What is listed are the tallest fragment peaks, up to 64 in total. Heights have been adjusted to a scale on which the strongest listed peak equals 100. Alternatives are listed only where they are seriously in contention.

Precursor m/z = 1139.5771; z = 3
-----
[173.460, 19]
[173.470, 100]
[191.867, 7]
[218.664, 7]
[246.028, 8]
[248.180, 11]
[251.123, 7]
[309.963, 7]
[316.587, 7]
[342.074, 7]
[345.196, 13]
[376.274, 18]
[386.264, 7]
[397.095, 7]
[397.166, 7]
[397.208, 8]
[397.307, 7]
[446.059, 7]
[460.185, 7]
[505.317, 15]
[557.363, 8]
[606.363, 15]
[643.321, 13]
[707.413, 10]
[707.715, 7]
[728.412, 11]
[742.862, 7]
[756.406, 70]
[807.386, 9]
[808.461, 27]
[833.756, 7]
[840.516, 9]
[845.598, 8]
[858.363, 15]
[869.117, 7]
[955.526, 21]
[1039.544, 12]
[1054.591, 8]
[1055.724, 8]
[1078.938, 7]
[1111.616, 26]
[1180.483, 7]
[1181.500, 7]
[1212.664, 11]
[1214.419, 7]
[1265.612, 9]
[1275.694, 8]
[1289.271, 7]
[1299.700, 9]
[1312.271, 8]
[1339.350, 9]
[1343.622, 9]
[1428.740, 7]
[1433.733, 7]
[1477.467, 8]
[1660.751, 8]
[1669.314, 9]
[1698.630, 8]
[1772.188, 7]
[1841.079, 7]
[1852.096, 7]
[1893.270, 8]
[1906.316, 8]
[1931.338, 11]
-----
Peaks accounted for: 756.406 [b5+] | 808.461 [y5+] | 1111.616 [y8+] | 955.526 [y6+] | 376.274 [y1+] | 505.317 [y2+] | 606.363 [y3+] | 643.321 [b4+] | 345.196 [b1+] | 1039.544 [b7+] | 728.412 [a5+] | 1212.664 [y9+] | 707.413 [y4+] | 1299.700 [y10+] | 1054.591 [y7+] | 1428.740 [y11+]
Peptide call: [TMT6plex]-DPSNIPWSETGAEYIVESTGVFTTTEK[TMT6plex], probability 99%
Modifications: a TMT 6/10/11-plex tag on the N-terminus and a TMT 6/10/11-plex tag on K27
Precursor error: +0.5 ppm
Explained intensity: 37%
Bonds covered: 15 of 26
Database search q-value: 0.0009
Protein's organism: Chaetomium thermophilum
Observed mass: 3415.709 Da

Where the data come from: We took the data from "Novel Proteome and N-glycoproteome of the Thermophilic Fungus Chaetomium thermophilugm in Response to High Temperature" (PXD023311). The biological material was derived from Thermochaetoides thermophila. The sample: strain: CGMCC 3.17990; material: mycelium; medium: CCM medium; time: 3 days growth; temperature: 30, 50 and 55 °C mixed in one TMT set; fraction: 17. Protease used: trypsin. Spectra were recorded on Q Exactive Plus using HCD fragmentation.